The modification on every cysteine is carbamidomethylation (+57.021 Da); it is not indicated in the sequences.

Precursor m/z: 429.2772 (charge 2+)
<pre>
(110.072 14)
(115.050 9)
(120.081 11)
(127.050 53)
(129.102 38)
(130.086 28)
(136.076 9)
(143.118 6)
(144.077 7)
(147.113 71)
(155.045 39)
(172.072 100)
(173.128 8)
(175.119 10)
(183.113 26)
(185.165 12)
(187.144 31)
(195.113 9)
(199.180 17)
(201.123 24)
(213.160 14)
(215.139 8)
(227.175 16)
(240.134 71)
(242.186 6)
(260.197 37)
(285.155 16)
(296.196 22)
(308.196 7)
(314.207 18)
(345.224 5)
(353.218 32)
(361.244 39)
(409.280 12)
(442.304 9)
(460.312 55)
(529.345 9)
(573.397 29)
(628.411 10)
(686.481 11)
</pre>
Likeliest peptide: GNLLVTIK
Confidence in the match: almost certain
Mods: none
Mass error: +1.9 ppm
Cleavages seen: 6 of 7
Protein match: Chaperone protein DnaJ (dnaJ, Q5N0G1)
Organism: Synechococcus sp.
Precursor neutral mass: 856.540 Da
Order not fixed by the main ion series: G1-N2
Identified fragments: [(147.11, "y1"), (260.20, "y2"), (361.24, "y3"), (460.31, "y4"), (573.40, "y5"), (686.48, "y6"), (172.07, "b2"), (285.16, "b3"), (129.10, "y1-H2O"), (130.09, "y1-NH3"), (242.19, "y2-H2O"), (442.30, "y4-H2O"), (155.05, "b2-NH3"), (144.08, "a2"), (173.13, "int(VT-CO)"), (183.11, "int(VT-H2O)"), (185.17, "int(LV-CO)"), (187.14, "int(TI-CO)"), (199.18, "int(LL-CO)"), (201.12, "int(VT)"), (213.16, "int(LV)"), (215.14, "int(TI)"), (227.18, "int(LL)"), (296.20, "int(LVT-H2O)"), (314.21, "int(LVT)")]

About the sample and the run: The biological material was derived from Synechococcus elongatus PCC 7942 = FACHB-805. Proteolysis: trypsin. Instrument of acquisition: Q Exactive.